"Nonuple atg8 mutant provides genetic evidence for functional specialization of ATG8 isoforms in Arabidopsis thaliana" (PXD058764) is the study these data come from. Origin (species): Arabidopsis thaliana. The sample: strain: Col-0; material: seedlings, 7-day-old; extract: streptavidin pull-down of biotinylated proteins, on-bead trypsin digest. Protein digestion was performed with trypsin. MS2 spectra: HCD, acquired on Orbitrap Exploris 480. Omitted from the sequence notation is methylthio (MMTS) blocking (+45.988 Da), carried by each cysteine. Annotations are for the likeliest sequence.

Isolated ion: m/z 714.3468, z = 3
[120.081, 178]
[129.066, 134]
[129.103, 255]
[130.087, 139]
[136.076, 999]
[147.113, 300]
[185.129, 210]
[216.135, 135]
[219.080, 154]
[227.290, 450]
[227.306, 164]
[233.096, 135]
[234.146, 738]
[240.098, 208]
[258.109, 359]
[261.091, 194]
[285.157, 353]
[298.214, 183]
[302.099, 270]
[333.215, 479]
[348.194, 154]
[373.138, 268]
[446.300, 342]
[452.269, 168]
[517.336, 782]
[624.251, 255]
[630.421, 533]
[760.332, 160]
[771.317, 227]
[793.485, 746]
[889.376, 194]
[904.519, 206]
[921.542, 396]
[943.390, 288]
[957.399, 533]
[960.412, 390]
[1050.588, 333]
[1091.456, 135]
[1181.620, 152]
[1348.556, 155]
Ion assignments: 147.113 y(1) +K, 234.146 y(2) +S, 333.215 y(3) +V, 446.300 y(4) +L, 517.336 y(5) +A, 630.421 y(6) +L, 793.485 y(7) +Y, 921.542 y(8) +Q, 1050.588 y(9) +E, 1181.620 y(10) +M, 285.157 b(3) +LGN, 760.332 b(7), 889.376 b(8) +E, 960.412 b(9) +A, 1091.456 b(10) +M, 1348.556 b(12) +EQ, 129.103 y(1)-H2O, 130.087 y(1)-NH3, 216.135 y(2)-H2O, 904.519 y(8)-NH3, 452.269 y(8)-H2O^2+, 943.390 b(9)-NH3, 185.129 internal LA, 219.080 internal MS, 233.096 internal ME-CO, 240.098 internal QE-H2O, 258.109 internal QE, 261.091 internal ME, 298.214 internal LAL, 348.194 internal YLA, 136.076 imm Y
Sequence: LGNMSQEEAMEQYLALVSK [almost certain, 99%]
Modified residues: none | Elemental formula: C91H149N23O32S2 | Calculated monoisotopic mass: 2140.0180 Da | Precursor mass error: +0.2 ppm | Cleavages seen: 13 of 18 | Measured neutral mass: 2140.019 Da